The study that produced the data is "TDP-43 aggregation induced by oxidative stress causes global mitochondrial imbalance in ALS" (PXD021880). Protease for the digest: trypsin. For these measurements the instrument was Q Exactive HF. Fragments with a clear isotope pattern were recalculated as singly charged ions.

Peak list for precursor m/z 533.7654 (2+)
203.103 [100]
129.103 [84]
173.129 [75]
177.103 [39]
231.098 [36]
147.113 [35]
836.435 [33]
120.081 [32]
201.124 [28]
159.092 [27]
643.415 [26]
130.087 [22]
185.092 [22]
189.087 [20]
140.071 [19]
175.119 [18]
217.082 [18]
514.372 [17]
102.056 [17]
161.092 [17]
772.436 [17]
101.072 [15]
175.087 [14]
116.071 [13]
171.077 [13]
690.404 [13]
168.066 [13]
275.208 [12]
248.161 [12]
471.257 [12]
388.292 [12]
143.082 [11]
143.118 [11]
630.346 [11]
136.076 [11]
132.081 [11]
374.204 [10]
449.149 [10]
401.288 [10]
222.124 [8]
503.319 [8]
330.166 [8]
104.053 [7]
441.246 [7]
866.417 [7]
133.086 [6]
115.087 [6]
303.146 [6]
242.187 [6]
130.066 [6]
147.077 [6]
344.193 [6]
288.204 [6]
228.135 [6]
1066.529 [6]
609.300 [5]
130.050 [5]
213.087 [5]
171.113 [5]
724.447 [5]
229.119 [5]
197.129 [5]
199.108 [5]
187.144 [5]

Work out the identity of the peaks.
| m/z | ion |
|---|---|
| 102.056 | immonium E |
| 104.053 | immonium M |
| 129.103 | y1-H2O |
| 130.087 | y1-NH3 |
| 147.113 | y1 |
| 159.092 | immonium W |
| 203.103 | a2 |
| 213.087 | b2-H2O |
| 231.098 | b2 |
| 275.208 | y2 |
| 388.292 | y3 |
| 449.149 | WM[+15.9949]D internal |
| 503.319 | y4 |
| 772.436 | y6-CH4SO |
| 836.435 | y6 |
| 1066.529 | parent |

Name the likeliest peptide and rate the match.
TEWM[+15.9949]DLKK
Chance of being right: 98%